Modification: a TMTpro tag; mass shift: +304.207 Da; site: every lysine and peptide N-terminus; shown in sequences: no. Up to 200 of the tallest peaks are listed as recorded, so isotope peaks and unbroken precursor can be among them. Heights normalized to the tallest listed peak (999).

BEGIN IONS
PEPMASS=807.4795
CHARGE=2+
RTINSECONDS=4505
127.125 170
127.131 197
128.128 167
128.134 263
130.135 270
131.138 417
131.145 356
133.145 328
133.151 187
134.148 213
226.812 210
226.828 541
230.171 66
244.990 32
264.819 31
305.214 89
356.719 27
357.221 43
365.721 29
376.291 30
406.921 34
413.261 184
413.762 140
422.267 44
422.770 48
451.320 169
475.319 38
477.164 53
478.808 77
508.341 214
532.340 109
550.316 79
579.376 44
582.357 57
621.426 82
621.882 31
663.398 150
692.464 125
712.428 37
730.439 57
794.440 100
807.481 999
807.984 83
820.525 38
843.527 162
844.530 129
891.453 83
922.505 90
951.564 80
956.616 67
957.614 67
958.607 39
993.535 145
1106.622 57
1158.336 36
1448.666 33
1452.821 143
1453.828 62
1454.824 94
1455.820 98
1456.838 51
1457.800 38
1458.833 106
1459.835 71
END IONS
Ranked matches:
- SSALMQALGK (prob. 0.99)
Modified residues: only the fixed ones | Chemical formula: C58[13C]14H126N14[15N]4O20S | Theoretical neutral mass: 1612.9468 Da | Mass error: -1.4 ppm | Bond coverage: 7 of 9 | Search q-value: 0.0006 | Neutral mass: 1612.944 Da
Peak assignments: 451.32 y1 +K | 508.34 y2 +G | 621.43 y3 +L | 692.46 y4 +A | 820.53 y5 +Q | 951.56 y6 +M | 550.32 b3 +SSA | 663.40 b4 +L | 794.44 b5 +M | 922.51 b6 +Q | 993.54 b7 +A | 1106.62 b8 +L | 807.48 precursor²⁺ | 305.21 cleaved tag | 127.13 reporter ion | 127.13 reporter ion | 128.13 reporter ion | 128.13 reporter ion | 130.14 reporter ion | 131.14 reporter ion | 131.15 reporter ion | 133.15 reporter ion | 133.15 reporter ion | 134.15 reporter ion | 807.98 precursor²⁺+i

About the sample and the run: The peptides come from proteins digested with trypsin. The instrument in this experiment was Orbitrap Fusion Lumos.